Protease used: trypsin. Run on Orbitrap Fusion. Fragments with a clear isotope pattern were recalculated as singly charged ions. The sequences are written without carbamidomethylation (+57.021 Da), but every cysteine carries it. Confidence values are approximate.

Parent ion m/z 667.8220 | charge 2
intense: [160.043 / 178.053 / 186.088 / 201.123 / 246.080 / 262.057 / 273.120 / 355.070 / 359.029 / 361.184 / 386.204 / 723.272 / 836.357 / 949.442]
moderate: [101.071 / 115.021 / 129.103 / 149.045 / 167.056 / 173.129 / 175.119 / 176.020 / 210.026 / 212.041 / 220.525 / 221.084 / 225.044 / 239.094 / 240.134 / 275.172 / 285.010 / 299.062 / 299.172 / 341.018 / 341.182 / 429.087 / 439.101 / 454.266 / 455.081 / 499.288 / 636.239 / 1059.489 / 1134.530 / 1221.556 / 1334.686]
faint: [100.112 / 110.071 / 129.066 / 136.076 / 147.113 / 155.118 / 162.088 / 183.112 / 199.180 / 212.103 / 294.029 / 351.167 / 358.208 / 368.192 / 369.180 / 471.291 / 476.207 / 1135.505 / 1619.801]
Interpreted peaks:
175.12 → y1
361.18 → y3
476.21 → y4
636.24 → y5
723.27 → y6
836.36 → y7
949.44 → y8
1134.53 → y10
1221.56 → y11
201.12 → b2
386.20 → b4
499.29 → b5
1059.49 → y9-H2O
183.11 → b2-H2O
240.13 → b3-H2O
368.19 → b4-H2O
369.18 → b4-NH3
173.13 → a2
358.21 → a4
471.29 → a5
186.09 → internal GQ
273.12 → internal SGQ
299.17 → internal GQL
101.07 → Imm-Q
Candidates:
1) LSGQLLSCDGER [confident, 99%]
Calculated mass: 1333.6296 Da | Mass error: -0.1 ppm | Matched intensity: 48% | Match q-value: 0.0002